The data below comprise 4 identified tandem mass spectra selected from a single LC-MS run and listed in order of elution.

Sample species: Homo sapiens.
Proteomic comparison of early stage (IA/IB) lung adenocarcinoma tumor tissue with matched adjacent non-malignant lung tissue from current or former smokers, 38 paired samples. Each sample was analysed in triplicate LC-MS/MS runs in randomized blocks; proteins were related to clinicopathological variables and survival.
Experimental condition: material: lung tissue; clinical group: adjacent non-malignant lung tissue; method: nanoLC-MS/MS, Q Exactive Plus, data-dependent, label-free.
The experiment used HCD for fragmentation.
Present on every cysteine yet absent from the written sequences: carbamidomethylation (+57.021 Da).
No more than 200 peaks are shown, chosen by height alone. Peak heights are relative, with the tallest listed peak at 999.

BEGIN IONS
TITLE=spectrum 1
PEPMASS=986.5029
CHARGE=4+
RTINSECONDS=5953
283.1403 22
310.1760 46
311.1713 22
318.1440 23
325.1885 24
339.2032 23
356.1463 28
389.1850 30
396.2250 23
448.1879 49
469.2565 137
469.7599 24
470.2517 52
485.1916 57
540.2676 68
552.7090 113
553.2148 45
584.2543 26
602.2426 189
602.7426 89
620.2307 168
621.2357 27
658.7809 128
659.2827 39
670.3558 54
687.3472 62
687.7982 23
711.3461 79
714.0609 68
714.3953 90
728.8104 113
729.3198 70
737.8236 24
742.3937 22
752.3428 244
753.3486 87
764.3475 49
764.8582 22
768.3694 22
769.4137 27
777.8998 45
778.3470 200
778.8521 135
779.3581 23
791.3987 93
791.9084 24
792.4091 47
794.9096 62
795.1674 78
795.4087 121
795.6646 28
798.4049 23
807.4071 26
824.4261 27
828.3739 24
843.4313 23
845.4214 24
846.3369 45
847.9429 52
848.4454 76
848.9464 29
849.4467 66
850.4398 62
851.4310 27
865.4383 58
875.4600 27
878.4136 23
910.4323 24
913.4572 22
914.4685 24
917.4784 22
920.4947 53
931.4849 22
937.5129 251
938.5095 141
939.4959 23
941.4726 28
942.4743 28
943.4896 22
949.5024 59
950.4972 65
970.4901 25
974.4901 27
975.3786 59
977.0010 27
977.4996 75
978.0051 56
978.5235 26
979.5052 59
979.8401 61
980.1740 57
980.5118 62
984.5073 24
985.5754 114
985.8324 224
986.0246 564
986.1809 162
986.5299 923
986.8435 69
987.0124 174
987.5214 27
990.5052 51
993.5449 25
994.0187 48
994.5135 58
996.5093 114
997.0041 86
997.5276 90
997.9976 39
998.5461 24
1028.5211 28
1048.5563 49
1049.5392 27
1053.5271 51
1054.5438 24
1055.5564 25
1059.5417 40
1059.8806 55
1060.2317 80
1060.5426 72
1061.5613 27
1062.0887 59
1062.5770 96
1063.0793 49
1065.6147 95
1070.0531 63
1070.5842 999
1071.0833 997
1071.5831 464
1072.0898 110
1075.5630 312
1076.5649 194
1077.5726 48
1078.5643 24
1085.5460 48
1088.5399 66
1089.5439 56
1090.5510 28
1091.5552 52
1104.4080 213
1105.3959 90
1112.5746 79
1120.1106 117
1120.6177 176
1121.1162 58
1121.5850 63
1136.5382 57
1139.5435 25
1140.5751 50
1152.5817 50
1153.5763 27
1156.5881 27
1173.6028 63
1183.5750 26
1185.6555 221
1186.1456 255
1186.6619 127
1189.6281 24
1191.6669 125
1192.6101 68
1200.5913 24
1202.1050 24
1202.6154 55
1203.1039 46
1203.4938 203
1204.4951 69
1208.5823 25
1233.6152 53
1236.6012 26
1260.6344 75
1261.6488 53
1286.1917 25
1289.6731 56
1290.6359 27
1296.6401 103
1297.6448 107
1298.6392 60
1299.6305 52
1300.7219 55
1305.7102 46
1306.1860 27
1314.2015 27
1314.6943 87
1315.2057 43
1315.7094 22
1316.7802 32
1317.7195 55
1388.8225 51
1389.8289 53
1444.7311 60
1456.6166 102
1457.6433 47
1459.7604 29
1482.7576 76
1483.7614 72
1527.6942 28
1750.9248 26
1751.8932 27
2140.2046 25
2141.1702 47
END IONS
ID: M(+15.99)TAQGDPEEEVIGTVMVPGSQNNLLLKPLLPDTEYK
Conf.: 90%
Calculated mass: 3941.9642 Da
Taxon: Homo sapiens
Residues whose order the peaks leave open: M1-Q4, G5-D6, P7-E8, G13-V15, P18-G19, S20-K27, P31-D32, T33-E34, Y35-K36
Marked peaks:
mz,ion
310.1760,y(2) +YK
540.2676,y(4) +TE
752.3428,y(6) +PD
865.4383,y(7) +L
978.5235,y(8) +L
1075.5630,y(9) +P
993.5449,y(17)²⁺
2140.2046,y(19) +PG
1070.5842,y(19)²⁺
714.0609,y(19)³⁺
1120.1106,y(20)²⁺ +V
1185.6555,y(21)²⁺ +M
1314.2015,y(24)²⁺ +GTV
448.1879,b(4)
620.2307,b(6) +GD
846.3369,b(8) +PE
975.3786,b(9) +E
1104.4080,b(10) +E
1203.4938,b(11) +V
1061.5613,y(19)-H2O²⁺
1062.0887,y(19)-NH3²⁺
1305.7102,y(24)-NH3²⁺
1456.6166,b(14)-H2O
356.1463,int. PEE
389.1850,int. GTVM
485.1916,int. PEEE
584.2543,int. PEEEV
621.2357,b(6) M+1
714.3953,y(19)³⁺ M+1
753.3486,y(6) M+1
1071.0833,y(19)²⁺ M+1
1071.5831,y(19)²⁺ M+2
1072.0898,y(19)²⁺ M+3
1076.5649,y(9) M+1
1077.5726,y(9) M+2
1120.6177,y(20)²⁺ M+1
1121.1162,y(20)²⁺ M+2
1204.4951,b(11) M+1

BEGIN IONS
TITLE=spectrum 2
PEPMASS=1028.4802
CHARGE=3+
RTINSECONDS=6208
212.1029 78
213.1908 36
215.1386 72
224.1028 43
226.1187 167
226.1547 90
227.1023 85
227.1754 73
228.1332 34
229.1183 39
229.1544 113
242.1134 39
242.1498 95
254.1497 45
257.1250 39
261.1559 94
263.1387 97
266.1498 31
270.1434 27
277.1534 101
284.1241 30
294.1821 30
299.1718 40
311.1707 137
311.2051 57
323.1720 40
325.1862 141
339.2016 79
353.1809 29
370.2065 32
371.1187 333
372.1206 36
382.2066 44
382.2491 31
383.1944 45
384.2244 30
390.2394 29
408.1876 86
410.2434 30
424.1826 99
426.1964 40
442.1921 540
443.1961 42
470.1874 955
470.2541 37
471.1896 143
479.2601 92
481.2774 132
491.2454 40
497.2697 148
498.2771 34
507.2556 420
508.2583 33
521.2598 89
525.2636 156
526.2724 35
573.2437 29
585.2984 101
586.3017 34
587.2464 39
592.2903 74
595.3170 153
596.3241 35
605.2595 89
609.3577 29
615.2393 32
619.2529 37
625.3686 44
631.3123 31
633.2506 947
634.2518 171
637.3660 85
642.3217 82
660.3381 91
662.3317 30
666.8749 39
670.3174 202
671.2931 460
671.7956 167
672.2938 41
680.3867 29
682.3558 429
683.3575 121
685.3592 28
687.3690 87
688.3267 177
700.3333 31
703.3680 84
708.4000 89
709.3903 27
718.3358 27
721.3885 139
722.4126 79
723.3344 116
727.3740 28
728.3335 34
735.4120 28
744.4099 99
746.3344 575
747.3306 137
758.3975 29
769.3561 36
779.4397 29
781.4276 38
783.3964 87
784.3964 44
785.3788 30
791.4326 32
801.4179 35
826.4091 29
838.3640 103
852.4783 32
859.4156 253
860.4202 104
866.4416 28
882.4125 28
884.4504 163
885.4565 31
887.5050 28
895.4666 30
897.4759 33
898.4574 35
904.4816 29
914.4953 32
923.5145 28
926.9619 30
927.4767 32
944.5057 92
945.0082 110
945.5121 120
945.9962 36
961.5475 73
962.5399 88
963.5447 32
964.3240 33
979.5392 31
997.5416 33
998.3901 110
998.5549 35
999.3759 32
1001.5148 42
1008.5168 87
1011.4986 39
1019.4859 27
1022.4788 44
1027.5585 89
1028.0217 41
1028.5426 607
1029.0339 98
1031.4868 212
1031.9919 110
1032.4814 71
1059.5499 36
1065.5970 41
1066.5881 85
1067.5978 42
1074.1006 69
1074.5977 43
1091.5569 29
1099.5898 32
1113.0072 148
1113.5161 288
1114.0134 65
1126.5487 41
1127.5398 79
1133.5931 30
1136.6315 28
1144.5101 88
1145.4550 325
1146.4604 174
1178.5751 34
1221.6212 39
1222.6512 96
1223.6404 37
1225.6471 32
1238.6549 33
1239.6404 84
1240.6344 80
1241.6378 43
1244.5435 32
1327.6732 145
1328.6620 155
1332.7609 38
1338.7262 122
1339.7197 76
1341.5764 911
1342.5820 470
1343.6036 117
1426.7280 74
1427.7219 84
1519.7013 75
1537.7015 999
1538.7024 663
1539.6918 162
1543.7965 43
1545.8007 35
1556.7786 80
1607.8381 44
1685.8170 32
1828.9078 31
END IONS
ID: (-17.03)-QSDGVYLIYPSGPSVPVPVFCDMTTEGGK
Conf.: 99%
Calculated mass: 3082.4304 Da
Taxon: Homo sapiens
Residues whose order the peaks leave open: Q1-G4, P10-V15, P16-V17, P18-V19, T25-E26, G27-K29
Marked peaks:
mz,ion
261.1559,y(3) +GGK
491.2454,y(5) +TE
592.2903,y(6) +T
723.3344,y(7) +M
838.3640,y(8) +D
998.3901,y(9) +C
1145.4550,y(10) +F
1341.5764,y(12) +PV
671.2931,y(12)²⁺
1537.7015,y(14) +PV
769.3561,y(14)²⁺
1031.4868,y(20)²⁺
1113.0072,y(21)²⁺ +Y
371.1187,b(4)
470.1874,b(5) +V
633.2506,b(6) +Y
746.3344,b(7) +L
859.4156,b(8) +I
1022.4788,b(9) +Y
1519.7013,y(14)-H2O
615.2393,b(6)-H2O
728.3335,b(7)-H2O
1343.6036,b(13)-NH3
442.1921,a(5)
605.2595,a(6)
718.3358,a(7)
224.1028,int. PSG-H2O
227.1754,int. LI
242.1134,int. PSG
263.1387,int. VY
277.1534,int. YL
294.1821,int. PVP
390.2394,int. YLI
426.1964,int. PSGPS
525.2636,int. PSGPSV
619.2529,int. PVFCD
372.1206,b(4) M+1
443.1961,a(5) M+1
471.1896,b(5) M+1
634.2518,b(6) M+1
671.7956,y(12)²⁺ M+1
672.2938,y(12)²⁺ M+2
860.4202,b(8) M+1
1031.9919,y(20)²⁺ M+1
1113.5161,y(21)²⁺ M+1
1114.0134,y(21)²⁺ M+2
1146.4604,y(10) M+1
1342.5820,y(12) M+1
1538.7024,y(14) M+1

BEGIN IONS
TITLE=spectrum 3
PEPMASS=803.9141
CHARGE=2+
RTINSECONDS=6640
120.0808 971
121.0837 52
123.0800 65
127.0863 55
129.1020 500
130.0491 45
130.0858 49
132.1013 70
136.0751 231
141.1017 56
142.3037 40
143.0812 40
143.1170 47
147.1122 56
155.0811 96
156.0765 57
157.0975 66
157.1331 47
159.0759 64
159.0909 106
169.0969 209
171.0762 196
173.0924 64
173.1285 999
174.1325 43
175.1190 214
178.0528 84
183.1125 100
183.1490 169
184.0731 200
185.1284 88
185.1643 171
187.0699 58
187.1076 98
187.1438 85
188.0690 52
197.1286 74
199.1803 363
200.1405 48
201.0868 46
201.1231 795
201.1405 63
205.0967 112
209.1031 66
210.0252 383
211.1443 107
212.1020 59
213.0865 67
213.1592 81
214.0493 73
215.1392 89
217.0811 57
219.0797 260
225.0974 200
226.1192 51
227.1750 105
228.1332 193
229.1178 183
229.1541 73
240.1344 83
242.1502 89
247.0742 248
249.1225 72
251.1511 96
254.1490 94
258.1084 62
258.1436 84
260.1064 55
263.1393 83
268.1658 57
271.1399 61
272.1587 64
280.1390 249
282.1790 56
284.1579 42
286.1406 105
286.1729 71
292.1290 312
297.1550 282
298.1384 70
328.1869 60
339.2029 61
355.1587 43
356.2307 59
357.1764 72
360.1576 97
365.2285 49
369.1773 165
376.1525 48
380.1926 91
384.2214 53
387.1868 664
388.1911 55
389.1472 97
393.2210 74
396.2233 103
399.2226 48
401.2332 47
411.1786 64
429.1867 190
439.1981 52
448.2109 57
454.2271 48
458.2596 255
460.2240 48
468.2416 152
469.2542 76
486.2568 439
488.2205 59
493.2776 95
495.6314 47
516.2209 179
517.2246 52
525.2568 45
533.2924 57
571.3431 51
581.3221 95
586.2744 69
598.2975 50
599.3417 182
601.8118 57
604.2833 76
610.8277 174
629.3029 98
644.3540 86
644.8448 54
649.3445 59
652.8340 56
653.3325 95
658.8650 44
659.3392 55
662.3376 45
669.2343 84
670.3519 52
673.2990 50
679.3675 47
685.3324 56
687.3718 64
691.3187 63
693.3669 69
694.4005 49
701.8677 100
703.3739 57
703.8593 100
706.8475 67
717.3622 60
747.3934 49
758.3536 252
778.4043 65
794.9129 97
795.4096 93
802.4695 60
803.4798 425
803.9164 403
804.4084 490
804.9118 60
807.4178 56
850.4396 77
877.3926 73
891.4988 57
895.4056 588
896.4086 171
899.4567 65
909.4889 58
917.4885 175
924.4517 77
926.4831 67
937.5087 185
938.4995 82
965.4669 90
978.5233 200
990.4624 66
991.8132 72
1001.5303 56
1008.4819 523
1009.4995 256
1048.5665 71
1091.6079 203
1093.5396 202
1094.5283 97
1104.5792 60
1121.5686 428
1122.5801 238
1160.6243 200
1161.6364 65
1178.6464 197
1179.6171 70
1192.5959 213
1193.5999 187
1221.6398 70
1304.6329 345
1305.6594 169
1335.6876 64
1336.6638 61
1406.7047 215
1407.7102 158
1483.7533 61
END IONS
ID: SLADVIIHEISHSW
Conf.: 99%
Calculated mass: 1605.8151 Da
Taxon: Homo sapiens
Residues whose order the peaks leave open: S1-L2
Marked peaks:
mz,ion
205.0967,y(1) +W
292.1290,y(2) +S
429.1867,y(3) +H
516.2209,y(4) +S
629.3029,y(5) +I
758.3536,y(6) +E
895.4056,y(7) +H
448.2109,y(7)²⁺
1008.4819,y(8) +I
1121.5686,y(9) +I
610.8277,y(10)²⁺ +V
1406.7047,y(12) +AD
703.8593,y(12)²⁺
201.1231,b(2) +SL
272.1587,b(3) +A
387.1868,b(4) +D
486.2568,b(5) +V
599.3417,b(6) +I
978.5233,b(9) +IHE
1091.6079,b(10) +I
1178.6464,b(11) +S
701.8677,b(13)²⁺ +HS
411.1786,y(3)-H2O
877.3926,y(7)-H2O
439.1981,y(7)-H2O²⁺
601.8118,y(10)-H2O²⁺
659.3392,y(11)-H2O²⁺
183.1125,b(2)-H2O
254.1490,b(3)-H2O
369.1773,b(4)-H2O
468.2416,b(5)-H2O
581.3221,b(6)-H2O
1160.6243,b(11)-H2O
649.3445,b(12)-H2O²⁺
173.1285,a(2)
458.2596,a(5)
571.3431,a(6)
794.9129,prec-H2O²⁺
803.9164,prec²⁺
157.1331,int. LA-CO
159.0759,int. AD-CO
185.1284,int. LA
185.1643,int. VI-CO
187.0699,int. AD
199.1803,int. II-CO
213.1592,int. VI
225.0974,int. SH
227.1750,int. II
251.1511,int. IH
286.1406,int. ADV
328.1869,int. DVI
380.1926,int. IHE
399.2226,int. LADV
493.2776,int. IIHE
159.0909,imm W
174.1325,a(2) M+1
388.1911,b(4) M+1
517.2246,y(4) M+1
795.4096,prec-H2O²⁺ M+1
896.4086,y(7) M+1
1122.5801,y(9) M+1
1161.6364,b(11)-H2O M+1
1407.7102,y(12) M+1

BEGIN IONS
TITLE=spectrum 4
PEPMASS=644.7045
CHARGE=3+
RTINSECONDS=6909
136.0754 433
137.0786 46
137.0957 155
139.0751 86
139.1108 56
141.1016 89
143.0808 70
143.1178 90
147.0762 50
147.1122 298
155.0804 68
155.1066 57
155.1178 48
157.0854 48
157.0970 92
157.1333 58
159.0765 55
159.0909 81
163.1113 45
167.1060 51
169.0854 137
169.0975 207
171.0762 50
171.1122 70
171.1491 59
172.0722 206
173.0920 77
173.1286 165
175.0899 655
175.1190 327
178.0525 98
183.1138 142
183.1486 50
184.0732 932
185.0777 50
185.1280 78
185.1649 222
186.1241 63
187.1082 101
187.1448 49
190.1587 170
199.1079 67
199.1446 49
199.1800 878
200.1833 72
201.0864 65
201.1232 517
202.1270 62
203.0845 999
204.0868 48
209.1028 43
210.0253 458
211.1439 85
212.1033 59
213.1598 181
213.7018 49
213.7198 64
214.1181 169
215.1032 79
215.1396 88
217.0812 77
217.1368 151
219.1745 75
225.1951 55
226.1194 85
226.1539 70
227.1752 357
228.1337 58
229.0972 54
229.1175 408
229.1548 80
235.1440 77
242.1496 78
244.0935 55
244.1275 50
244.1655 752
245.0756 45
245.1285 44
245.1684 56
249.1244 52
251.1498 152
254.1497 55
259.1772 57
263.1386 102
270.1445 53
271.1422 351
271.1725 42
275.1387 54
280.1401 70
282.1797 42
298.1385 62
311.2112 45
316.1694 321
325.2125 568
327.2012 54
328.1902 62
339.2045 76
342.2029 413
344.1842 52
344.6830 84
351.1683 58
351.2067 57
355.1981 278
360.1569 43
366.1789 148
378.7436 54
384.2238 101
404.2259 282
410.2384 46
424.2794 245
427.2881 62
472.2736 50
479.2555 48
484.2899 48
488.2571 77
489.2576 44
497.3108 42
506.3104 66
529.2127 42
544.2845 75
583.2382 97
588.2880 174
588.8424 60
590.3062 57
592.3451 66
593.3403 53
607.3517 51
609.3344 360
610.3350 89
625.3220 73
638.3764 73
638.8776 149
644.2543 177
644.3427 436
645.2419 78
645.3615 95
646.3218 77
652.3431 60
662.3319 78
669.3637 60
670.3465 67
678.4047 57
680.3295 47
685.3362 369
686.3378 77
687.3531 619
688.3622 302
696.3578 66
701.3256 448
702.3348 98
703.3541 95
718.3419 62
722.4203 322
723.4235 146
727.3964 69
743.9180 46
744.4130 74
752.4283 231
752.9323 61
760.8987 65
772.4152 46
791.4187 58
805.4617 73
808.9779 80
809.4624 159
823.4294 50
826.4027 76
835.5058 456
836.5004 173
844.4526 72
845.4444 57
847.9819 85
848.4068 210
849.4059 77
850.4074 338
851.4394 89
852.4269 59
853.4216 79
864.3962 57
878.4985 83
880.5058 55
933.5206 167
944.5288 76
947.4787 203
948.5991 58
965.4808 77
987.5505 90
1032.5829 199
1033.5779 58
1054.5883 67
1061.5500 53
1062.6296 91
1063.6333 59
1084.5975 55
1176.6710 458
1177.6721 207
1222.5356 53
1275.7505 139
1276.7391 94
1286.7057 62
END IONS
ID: AMILDIVNNLLLHVEPK
Conf.: 99%
Calculated mass: 1931.0914 Da
Taxon: Homo sapiens
Residues whose order the peaks leave open: A1-M2
Marked peaks:
mz,ion
147.1122,y(1) +K
244.1655,y(2) +P
187.1082,y(3)²⁺ +E
472.2736,y(4) +V
609.3344,y(5) +H
722.4203,y(6) +L
835.5058,y(7) +L
948.5991,y(8) +L
1062.6296,y(9) +N
1176.6710,y(10) +N
588.8424,y(10)²⁺
1275.7505,y(11) +V
638.3764,y(11)²⁺
752.4283,y(13)²⁺ +DI
808.9779,y(14)²⁺ +L
203.0845,b(2) +AM
316.1694,b(3) +I
544.2845,b(5) +LD
226.1539,y(2)-H2O
355.1981,y(3)-H2O
743.9180,y(13)-NH3²⁺
175.0899,a(2)
327.2012,int. IVN
342.2029,int. ILD
366.1789,int. HVE
204.0868,b(2) M+1
245.1684,y(2) M+1
610.3350,y(5) M+1
723.4235,y(6) M+1
744.4130,y(13)-NH3²⁺ M+1
752.9323,y(13)²⁺ M+1
1063.6333,y(9) M+1
1177.6721,y(10) M+1